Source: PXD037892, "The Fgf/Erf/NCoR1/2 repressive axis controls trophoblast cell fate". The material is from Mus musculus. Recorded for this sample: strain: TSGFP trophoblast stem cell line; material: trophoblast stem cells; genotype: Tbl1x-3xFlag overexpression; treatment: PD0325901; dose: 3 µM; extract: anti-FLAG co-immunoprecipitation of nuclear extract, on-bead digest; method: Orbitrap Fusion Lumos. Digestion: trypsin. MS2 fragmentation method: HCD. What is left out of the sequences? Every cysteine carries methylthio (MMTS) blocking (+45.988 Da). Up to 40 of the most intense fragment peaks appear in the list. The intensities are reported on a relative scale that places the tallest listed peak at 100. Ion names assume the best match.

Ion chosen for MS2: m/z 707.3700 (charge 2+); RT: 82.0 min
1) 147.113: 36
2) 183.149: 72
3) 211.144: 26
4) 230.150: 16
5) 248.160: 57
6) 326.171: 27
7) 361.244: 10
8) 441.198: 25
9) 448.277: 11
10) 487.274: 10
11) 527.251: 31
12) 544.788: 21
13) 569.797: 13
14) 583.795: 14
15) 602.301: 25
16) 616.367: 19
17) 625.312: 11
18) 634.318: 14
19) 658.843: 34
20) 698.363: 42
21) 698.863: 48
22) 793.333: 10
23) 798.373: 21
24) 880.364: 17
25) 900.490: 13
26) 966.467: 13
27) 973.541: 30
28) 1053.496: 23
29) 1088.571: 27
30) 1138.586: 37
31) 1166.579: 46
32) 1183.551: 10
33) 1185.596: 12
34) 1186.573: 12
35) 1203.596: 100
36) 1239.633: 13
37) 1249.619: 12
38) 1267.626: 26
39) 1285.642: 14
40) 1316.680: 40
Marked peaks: y(1) 147.113, y(2) 248.160, y(3) 361.244, y(4) 448.277, y(6) 616.367, y(9) 973.541, y(9)++ 487.274, y(10) 1088.571, y(10)++ 544.788, y(11) 1203.596, y(11)++ 602.301, y(12) 1316.680, y(12)++ 658.843, b(2) 211.144, b(3) 326.171, b(4) 441.198, b(7) 798.373, b(9) 966.467, b(10) 1053.496, b(10)++ 527.251, b(11) 1166.579, b(11)++ 583.795, b(12) 1267.626, b(12)++ 634.318, y(2)-H2O 230.150, y(11)-H2O 1185.596, y(11)-NH3 1186.573, b(12)-H2O 1249.619, b(12)-H2O++ 625.312, a(2) 183.149, a(11) 1138.586, a(12) 1239.633, precursor-H2O++ 698.363, precursor-NH3++ 698.863
Rank 1: PLDDSNRPASLTK
Match confidence: 99%
PTMs: none | Elemental formula: C59H100N18O22 | Matched intensity: 93% | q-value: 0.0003 | Source protein: Bcl-2-associated transcription factor 1 (Bclaf1, Q8K019) | Residues: 553-565 | Species: Mus musculus